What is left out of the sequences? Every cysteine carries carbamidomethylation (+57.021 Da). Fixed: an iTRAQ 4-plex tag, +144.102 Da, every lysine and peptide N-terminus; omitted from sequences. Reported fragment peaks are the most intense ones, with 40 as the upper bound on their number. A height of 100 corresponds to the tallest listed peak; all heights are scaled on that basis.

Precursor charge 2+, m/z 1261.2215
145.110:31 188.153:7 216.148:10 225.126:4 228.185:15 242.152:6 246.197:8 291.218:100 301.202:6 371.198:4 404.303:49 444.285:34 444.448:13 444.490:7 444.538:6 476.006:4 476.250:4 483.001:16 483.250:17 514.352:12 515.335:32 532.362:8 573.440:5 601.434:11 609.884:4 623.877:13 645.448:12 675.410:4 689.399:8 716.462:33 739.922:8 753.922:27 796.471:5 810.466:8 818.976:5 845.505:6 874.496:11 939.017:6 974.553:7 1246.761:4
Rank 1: ALKDEEKMELQEIQLK
Assignment confidence: near certain
Modified residues: only the fixed ones; Elemental formula: C100[13C]12H193N25[15N]4O33S; Calculated monoisotopic mass: 2520.4320 Da; Precursor mass error: -1.4 ppm; Bonds covered: 14 of 15; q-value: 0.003; Species: Homo sapiens
Fragment annotation:
  291.218 y1+
  404.303 y2+
  716.462 b4+
  515.335 y3-NH3+
  145.110 intact tag
  753.922 b9++
  514.352 y3-H2O+
  645.448 y4+
  601.434 b3+
  874.496 b11++
  216.148 b1+
  689.399 b8++
  810.466 b10++
  532.362 y3+
  188.153 a1+
  974.553 b6+
  242.152 internal-LQ
  845.505 b5+
  939.017 b12++
  573.440 a3+
  371.198 internal-ELQ
  1246.761 b7+

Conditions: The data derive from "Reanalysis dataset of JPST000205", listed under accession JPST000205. Sample organism: Homo sapiens. Protease used: trypsin. Instrument | LTQ Orbitrap Velos.